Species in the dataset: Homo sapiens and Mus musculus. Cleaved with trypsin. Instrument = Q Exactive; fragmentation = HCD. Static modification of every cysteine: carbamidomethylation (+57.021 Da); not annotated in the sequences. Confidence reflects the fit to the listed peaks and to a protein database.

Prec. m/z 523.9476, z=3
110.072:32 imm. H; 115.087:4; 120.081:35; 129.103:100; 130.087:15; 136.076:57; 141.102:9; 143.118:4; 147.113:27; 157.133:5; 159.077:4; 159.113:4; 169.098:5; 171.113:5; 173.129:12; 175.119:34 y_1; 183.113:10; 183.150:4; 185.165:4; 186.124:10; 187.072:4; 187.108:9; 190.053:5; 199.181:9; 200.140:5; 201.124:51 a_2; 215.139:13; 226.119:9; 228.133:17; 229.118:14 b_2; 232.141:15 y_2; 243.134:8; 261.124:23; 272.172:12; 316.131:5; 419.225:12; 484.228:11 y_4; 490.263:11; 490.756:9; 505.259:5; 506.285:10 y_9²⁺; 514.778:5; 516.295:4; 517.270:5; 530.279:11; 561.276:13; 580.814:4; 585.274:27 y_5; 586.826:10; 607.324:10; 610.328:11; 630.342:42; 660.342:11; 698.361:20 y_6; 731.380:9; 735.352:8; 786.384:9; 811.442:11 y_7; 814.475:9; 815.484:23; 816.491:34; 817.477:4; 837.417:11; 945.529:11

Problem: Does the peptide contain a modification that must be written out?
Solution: No modification to report.

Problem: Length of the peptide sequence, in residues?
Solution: It has 14 residues.

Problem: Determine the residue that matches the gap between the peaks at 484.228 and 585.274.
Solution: gap=101.046; residue=threonine (T); residue mass=101.048

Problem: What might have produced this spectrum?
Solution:
  DIKSDSILLTHDGR (confident, 99%)

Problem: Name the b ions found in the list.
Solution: b2.

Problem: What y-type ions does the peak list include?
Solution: y1, y2, y4, y5, y6, y7 and y9.

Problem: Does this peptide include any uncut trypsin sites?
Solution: 1, on the C-terminal side of K3.

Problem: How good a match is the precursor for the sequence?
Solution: The calculated m/z is 523.9459, so the error is +3.3 ppm.